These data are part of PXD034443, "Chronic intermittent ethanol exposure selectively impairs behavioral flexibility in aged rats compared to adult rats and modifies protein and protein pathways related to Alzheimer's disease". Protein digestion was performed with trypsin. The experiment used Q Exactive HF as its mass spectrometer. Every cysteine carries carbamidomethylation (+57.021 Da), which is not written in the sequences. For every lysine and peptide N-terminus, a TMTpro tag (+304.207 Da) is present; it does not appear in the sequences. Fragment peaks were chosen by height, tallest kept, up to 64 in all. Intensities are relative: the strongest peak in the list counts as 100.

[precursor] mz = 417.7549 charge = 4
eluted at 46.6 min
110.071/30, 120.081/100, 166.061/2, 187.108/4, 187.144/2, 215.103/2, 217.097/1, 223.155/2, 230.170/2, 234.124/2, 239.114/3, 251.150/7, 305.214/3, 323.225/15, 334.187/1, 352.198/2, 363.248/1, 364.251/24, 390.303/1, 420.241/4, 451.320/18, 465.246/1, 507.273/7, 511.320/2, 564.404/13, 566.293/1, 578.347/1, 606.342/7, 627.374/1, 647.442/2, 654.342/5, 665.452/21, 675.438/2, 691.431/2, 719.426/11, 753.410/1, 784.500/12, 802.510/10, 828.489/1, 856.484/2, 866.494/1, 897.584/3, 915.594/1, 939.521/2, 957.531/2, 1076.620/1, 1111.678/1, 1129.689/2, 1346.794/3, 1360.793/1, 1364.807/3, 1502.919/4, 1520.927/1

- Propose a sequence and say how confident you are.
  FSDVLHTIK
Estimated probability: 99%

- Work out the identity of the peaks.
  * 110.071 = H immonium
* 120.081 = F immonium
* 187.108 = internal DV-CO
* 215.103 = internal DV
* 223.155 = internal LH-CO
* 239.114 = internal HT
* 251.150 = internal LH
* 305.214 = whole tag
* 334.187 = internal LHT-H2O
* 352.198 = internal LHT
* 451.320 = y1
* 465.246 = internal DVLH
* 511.320 = a2
* 564.404 = y2
* 647.442 = y3-H2O
* 654.342 = b3
* 665.452 = y3
* 753.410 = b4
* 784.500 = y4-H2O
* 802.510 = y4
* 866.494 = b5
* 897.584 = y5-H2O
* 915.594 = y5
* 1111.678 = y7-H2O
* 1129.689 = y7

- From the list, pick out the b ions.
  b3, b4 and b5.

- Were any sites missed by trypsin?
  Missed sites: 0.

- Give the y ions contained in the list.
  y1, y2, y3, y4, y5 and y7.

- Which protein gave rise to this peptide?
  1-phosphatidylinositol 4,5-bisphosphate phosphodiesterase gamma-1 (Plcg1, P10686), residues 390 to 398.